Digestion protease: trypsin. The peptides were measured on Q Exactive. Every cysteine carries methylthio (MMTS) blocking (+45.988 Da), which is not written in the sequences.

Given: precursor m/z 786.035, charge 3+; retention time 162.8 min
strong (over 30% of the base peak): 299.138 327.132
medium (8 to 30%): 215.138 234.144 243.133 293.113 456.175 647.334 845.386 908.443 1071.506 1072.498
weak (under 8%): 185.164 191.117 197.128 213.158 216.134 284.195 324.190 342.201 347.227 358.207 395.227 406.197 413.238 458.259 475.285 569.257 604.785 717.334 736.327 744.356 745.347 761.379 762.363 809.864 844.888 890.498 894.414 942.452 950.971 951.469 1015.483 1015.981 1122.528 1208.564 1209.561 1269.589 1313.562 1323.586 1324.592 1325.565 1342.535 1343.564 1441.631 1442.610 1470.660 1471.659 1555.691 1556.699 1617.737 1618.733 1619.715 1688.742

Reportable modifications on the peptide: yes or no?
No.

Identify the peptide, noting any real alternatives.
YYEIVAFFDHYFNGDQISK, very strong

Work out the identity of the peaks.
234.144 y2; 347.227 y3; 475.285 y4; 647.334 y6; 761.379 y7; 908.443 y8; 1071.506 y9; 1208.564 y10; 604.785 y10^2; 1323.586 y11; 1470.660 y12; 1617.737 y13; 844.888 y14^2; 894.414 y15^2; 1015.483 y17^2; 327.132 b2; 456.175 b3; 569.257 b4; 216.134 y2-18; 458.259 y4-17; 744.356 y7-17; 942.452 y16-17^2; 299.138 a2; 185.164 int IV-28; 213.158 int IV; 215.138 int EI-28; 243.133 int EI; 284.195 int IVA; 293.113 int YE; 324.190 int EIV-18; 342.201 int EIV; 406.197 int YEI; 413.238 int EIVA; 845.386 y14^2 13C; 1209.561 y10 13C; 1324.592 y11 13C; 1618.733 y13 13C

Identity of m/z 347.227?
m/z 347.227 is labelled y3, which refers to the last 3 residues (ISK), charge 1+.

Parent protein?
Vacuolar transporter chaperone complex subunit 4 (VTC4, P47075), residues 576 to 594.

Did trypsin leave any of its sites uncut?
No missed sites.

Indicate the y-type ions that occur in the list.
y2, y3, y4, y6, y7, y8, y9, y10, y11, y12, y13, y14, y15 and y17.